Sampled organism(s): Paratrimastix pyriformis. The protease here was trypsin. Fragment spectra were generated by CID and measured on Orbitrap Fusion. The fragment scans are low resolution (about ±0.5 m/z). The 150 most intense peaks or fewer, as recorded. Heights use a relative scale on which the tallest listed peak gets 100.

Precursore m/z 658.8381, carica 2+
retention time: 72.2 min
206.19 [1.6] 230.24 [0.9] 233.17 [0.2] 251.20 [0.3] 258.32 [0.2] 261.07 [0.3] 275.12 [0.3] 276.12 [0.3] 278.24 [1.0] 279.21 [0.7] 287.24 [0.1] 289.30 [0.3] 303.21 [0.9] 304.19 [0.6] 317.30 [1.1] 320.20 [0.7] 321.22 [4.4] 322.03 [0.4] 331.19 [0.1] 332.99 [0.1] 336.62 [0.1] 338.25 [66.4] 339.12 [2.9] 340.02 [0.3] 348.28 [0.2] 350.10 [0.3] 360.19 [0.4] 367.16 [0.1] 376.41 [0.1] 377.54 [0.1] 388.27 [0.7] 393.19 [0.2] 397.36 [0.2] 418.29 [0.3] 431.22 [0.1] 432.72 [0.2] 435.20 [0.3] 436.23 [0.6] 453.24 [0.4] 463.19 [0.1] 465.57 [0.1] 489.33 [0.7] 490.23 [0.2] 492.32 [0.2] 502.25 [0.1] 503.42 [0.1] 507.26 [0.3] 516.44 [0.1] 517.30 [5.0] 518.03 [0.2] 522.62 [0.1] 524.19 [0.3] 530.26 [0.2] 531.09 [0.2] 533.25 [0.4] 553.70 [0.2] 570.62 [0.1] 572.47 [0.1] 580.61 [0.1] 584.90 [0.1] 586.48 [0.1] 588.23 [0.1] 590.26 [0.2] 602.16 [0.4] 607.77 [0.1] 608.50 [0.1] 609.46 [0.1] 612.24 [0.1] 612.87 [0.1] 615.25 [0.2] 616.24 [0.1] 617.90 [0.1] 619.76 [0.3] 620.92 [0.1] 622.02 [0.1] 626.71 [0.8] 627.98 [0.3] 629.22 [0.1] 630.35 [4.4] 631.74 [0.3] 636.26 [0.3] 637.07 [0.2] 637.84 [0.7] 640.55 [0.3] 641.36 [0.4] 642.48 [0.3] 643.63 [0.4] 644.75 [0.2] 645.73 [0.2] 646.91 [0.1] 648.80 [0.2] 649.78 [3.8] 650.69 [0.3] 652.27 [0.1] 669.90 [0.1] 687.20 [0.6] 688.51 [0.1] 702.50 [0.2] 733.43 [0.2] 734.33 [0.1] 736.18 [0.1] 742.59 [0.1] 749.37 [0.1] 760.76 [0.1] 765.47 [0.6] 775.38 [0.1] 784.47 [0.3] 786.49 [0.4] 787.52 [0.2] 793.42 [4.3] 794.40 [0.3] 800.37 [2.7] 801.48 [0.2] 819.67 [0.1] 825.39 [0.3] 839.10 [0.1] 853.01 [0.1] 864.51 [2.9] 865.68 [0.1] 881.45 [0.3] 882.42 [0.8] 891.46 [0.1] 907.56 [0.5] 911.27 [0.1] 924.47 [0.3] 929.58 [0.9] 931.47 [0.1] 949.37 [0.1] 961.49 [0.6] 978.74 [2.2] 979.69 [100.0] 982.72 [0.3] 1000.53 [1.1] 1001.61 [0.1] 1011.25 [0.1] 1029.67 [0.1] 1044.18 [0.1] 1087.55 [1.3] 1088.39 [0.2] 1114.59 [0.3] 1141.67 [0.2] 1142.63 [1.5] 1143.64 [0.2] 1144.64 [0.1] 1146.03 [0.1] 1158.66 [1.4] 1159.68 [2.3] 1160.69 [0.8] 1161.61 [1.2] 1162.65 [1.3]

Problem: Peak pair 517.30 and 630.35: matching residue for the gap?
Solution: The spacing comes out at 113.05. That corresponds to leucine or isoleucine (L/I), residue mass 113.08.

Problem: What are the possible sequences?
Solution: {"(+229.16)-SAELYADYR": "99%"}

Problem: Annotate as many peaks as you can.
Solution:
- 321.22: y2-NH3
- 338.25: y2
- 517.30: b3
- 630.35: b4
- 649.78: precursor-H2O 2+
- 793.42: b5
- 794.40: b5 13C
- 800.37: y6
- 801.48: y6 13C
- 864.51: b6
- 865.68: b6 13C
- 979.69: b7

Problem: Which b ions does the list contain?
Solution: b3, b4, b5, b6 and b7.